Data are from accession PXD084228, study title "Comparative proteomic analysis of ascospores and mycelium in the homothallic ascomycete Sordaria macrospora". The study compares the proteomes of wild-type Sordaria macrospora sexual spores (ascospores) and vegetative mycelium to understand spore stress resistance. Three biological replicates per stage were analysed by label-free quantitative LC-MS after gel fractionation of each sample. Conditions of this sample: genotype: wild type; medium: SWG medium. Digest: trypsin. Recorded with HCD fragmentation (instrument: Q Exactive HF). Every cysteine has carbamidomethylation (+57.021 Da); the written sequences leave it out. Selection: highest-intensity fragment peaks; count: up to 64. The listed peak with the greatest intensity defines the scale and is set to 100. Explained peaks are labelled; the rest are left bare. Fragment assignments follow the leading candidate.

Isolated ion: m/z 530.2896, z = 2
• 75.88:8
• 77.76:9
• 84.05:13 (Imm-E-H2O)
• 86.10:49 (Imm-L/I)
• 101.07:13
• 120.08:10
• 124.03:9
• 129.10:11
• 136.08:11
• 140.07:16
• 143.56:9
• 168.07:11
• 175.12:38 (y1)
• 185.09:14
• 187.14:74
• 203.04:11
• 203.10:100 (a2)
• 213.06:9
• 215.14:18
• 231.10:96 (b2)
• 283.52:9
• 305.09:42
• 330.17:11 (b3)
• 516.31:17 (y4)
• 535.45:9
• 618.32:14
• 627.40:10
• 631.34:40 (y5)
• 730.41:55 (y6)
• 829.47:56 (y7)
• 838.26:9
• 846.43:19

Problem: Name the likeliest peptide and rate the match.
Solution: TEVVDELVR
Conf.: near certain, 99%

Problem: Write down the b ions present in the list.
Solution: b2 and b3.

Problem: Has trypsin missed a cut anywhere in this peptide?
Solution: None present.

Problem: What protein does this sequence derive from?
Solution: Cns1/TTC4 wheel domain-containing protein (SMACR_01006, A0A8S8ZPY4), residues 445 to 453.

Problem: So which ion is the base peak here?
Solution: The ion observed at m/z 203.10 is a2. It represents the first 2 residues (TE), charge 1+, minus CO.